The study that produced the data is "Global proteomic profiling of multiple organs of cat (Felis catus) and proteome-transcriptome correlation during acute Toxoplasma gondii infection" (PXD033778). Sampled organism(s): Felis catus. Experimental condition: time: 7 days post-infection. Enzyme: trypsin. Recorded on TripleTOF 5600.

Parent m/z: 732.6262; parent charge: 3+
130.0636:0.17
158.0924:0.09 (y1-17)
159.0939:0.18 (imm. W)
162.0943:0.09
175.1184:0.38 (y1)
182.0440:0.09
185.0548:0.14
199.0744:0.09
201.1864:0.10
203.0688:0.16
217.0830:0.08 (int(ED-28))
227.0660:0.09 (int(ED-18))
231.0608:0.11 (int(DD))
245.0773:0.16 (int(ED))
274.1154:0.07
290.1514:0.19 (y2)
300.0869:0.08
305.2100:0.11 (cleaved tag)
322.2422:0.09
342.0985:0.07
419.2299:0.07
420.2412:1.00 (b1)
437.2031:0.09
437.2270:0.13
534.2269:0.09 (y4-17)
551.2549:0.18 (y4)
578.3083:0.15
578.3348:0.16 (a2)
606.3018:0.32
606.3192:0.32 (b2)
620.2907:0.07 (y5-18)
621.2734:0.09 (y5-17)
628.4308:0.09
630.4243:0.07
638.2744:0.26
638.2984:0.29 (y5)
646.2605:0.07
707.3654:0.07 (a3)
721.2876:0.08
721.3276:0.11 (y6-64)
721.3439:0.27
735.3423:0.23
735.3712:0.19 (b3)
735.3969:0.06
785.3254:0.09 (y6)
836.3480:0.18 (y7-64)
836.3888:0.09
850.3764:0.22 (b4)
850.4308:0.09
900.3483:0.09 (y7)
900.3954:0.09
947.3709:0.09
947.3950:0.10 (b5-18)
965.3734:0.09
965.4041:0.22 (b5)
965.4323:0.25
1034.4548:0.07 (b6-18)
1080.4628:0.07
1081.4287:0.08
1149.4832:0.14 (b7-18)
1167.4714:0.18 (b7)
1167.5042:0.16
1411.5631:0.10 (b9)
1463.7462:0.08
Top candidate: (+304.21)-DWEDDSDEDM(+15.99)SNFDR
Match confidence: 99%
Modified residues: an iTRAQ 8-plex tag on the N-terminus and oxidation on M10
Elemental formula: C82[13C]7H126N23[15N]O39S
Bond coverage: 12 of 14
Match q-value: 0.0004
Source protein: Prostaglandin E synthase 3 (PTGES3, A0ABI7X6Q5)
Taxon: Felis catus
Precursor neutral mass: 2194.857 Da